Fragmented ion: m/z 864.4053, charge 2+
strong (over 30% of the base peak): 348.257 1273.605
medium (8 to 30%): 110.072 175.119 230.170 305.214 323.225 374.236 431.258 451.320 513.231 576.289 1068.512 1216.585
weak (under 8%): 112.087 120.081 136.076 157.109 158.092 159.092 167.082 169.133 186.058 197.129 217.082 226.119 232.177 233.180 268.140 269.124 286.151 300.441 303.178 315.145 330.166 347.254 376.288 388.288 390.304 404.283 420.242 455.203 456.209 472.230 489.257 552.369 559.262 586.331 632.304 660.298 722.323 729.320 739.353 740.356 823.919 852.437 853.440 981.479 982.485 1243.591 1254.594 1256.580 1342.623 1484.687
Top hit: (tmtpro)-C(triox)GFSELYSWQR
Confidence: 0.90
Monoisotopic mass: 1726.7946 Da | Mass error: +0.9 ppm | Explained intensity: 36% | Backbone bonds with an ion: 10 of 10 | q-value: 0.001 | Protein: Isoleucine--tRNA ligase, mitochondrial (IARS2, Q9NSE4) | Residues: 91-101 | Order not fixed by the main ion series: none
Fragment matches:
175.119 → y1
303.178 → y2
489.257 → y3
576.289 → y4
739.353 → y5
852.437 → y6
981.479 → y7
1068.512 → y8
456.209 → b1
513.231 → b2
660.298 → b3
157.109 → y1-H2O
158.092 → y1-NH3
286.151 → y2-NH3
472.230 → y3-NH3
559.262 → y4-NH3
722.323 → y5-NH3
1254.594 → y10-H2O
729.320 → b4-H2O
632.304 → a3
330.166 → internal SEL
112.087 → imm(R-NH3)
120.081 → imm(F)
136.076 → imm(Y)
159.092 → imm(W)
305.214 → cleaved tag

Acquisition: Species of origin: Homo sapiens. Peptides were produced with trypsin as the protease. Note that the instrument was Q Exactive HF-X. Multiply charged fragments may be listed at their singly charged m/z, since the data were charge-deconvoluted.